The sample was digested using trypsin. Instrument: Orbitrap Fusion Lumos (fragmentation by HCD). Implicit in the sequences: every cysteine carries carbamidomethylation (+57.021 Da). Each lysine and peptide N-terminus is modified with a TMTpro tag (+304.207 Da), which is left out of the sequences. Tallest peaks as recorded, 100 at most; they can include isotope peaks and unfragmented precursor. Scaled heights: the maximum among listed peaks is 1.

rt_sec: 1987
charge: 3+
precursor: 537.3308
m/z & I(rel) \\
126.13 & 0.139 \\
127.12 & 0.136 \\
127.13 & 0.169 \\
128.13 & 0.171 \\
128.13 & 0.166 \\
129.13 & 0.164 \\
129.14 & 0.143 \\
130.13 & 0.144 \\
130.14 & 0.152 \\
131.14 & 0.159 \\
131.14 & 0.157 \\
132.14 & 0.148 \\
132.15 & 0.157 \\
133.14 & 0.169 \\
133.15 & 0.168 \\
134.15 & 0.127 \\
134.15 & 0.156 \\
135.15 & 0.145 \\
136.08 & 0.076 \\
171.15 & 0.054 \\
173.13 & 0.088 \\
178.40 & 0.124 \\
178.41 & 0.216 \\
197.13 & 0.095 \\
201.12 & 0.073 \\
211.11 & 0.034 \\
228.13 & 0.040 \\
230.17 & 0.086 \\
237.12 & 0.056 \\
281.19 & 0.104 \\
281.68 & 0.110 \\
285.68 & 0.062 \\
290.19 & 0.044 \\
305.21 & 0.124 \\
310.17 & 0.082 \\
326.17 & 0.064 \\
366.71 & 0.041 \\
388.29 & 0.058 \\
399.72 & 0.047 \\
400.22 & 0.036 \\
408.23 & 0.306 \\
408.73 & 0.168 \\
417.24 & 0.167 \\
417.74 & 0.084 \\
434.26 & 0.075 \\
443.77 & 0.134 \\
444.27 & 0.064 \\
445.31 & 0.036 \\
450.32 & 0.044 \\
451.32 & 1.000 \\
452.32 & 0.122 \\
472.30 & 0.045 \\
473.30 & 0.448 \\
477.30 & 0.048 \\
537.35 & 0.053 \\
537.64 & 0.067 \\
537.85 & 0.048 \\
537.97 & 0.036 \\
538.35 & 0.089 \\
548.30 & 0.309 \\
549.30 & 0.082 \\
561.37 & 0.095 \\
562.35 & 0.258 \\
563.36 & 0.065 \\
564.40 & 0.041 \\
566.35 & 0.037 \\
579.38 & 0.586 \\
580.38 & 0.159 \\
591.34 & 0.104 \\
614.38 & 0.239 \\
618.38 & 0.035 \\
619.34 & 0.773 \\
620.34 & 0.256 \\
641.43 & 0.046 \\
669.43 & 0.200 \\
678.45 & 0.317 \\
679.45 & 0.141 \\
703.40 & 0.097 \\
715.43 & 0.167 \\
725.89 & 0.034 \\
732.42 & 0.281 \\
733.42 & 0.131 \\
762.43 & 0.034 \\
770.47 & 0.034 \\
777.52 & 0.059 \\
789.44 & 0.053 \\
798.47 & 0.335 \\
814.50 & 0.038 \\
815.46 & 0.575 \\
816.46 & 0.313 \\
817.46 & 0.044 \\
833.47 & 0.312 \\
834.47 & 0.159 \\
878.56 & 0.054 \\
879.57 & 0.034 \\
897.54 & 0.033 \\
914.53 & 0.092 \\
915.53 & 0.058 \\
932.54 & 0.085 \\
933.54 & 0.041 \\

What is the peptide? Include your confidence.
1. ENALTVVQK [0.99]

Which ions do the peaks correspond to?
mz,ion
126.13,reporter
127.12,reporter
127.13,reporter
128.13,reporter
128.13,reporter
129.13,reporter
129.14,reporter
130.13,reporter
130.14,reporter
131.14,reporter
131.14,reporter
132.14,reporter
132.15,reporter
133.14,reporter
133.15,reporter
134.15,reporter
134.15,reporter
135.15,reporter
173.13,int TV-28
201.12,int TV
228.13,int VQ
281.68,y2-17^2+
290.19,y2^2+
305.21,whole tag
400.22,int NALT
434.26,b1
451.32,y1
452.32,y1 13C
548.30,b2
549.30,b2 13C
561.37,y2-18
562.35,y2-17
563.36,y2-17 13C
579.38,y2
580.38,y2 13C
591.34,a3
619.34,b3
620.34,b3 13C
678.45,y3
679.45,y3 13C
732.42,b4
733.42,b4 13C
777.52,y4
815.46,b5-18
816.46,b5-18 13C
817.46,b5-18 13C2
833.47,b5
834.47,b5 13C
878.56,y5
879.57,y5 13C
914.53,b6-18
915.53,b6-18 13C
932.54,b6
933.54,b6 13C

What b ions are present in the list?
b1, b2, b3, b4, b5 and b6.

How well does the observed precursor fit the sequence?
Since the calculated m/z is 537.3305, the error works out to +0.6 ppm.

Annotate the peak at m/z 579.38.
m/z 579.38 = y2; the last 2 residues (QK), charge 1+.